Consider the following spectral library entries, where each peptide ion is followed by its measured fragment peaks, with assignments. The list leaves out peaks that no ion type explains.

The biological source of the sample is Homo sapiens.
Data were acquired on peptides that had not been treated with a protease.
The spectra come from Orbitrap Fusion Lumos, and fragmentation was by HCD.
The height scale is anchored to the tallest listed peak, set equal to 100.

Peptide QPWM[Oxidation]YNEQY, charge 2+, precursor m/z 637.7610
136.076 : 100 Y immonium, 182.081 : 83 y1, 226.119 : 26 b2, 292.130 : 37 y2-H2O, 293.114 : 28 y2-NH3, 395.171 : 24 b3-NH3,
541.223 : 18 b4-H2O, 542.208 : 40 b4-NH3, 559.235 : 16 b4, 818.325 : 15 b6-H2O, 819.316 : 16 b6-NH3, 836.339 : 19 b6,
965.387 : 18 b7
Estimated confidence: 99%

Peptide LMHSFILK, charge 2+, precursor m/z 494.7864
110.071 : 31 H immonium, 120.081 : 29 F immonium, 129.102 : 47 y1-H2O, 130.086 : 19 y1-NH3, 147.113 : 34 y1, 217.137 : 50 a2,
260.197 : 21 y2, 348.192 : 14 internal SFI, 363.717 : 14 y6-H2O^2, 372.724 : 100 y6^2, 382.190 : 18 b3, 438.244 : 36 y7^2,
485.251 : 31 internal HSFI, 607.381 : 46 y5, 616.291 : 19 b5, 729.375 : 34 b6, 744.440 : 71 y6, 875.480 : 24 y7
Estimated confidence: 99%

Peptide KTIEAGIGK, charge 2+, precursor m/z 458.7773
129.066 : 5 internal AG, 129.102 : 99 y1-H2O, 130.086 : 11 y1-NH3, 147.113 : 15 y1, 186.124 : 8 y2-H2O, 187.108 : 5 y2-NH3,
204.134 : 31 y2, 213.123 : 5 b2-NH3, 230.150 : 5 b2, 317.219 : 5 y3, 371.192 : 7 internal IEAG, 374.240 : 11 y4,
445.277 : 21 y5, 449.771 : 16 parent-H2O^2, 450.264 : 33 parent-NH3^2, 556.307 : 6 y6-H2O, 574.319 : 22 y6, 600.337 : 7 b6,
685.424 : 4 a7, 687.404 : 53 y7, 713.419 : 6 b7, 752.431 : 4 b8-H2O, 770.442 : 17 b8, 788.452 : 100 y8
Estimated confidence: 99%

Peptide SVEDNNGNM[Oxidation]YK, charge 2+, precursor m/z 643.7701
129.102 : 16 y1-H2O, 147.113 : 6 y1, 159.113 : 100 a2, 187.108 : 34 b2, 229.118 : 5 internal VE, 310.176 : 7 y2,
457.211 : 7 y3, 564.278 : 9 y5-CH4SO, 571.253 : 5 y4, 628.276 : 18 y5, 678.318 : 13 y6-CH4SO, 742.317 : 13 y6,
792.367 : 7 y7-CH4SO, 856.363 : 14 y7, 907.386 : 13 y8-CH4SO, 971.387 : 24 y8, 1036.438 : 22 y9-CH4SO, 1082.425 : 9 y9-H2O,
1100.432 : 43 y9
Estimated confidence: 99%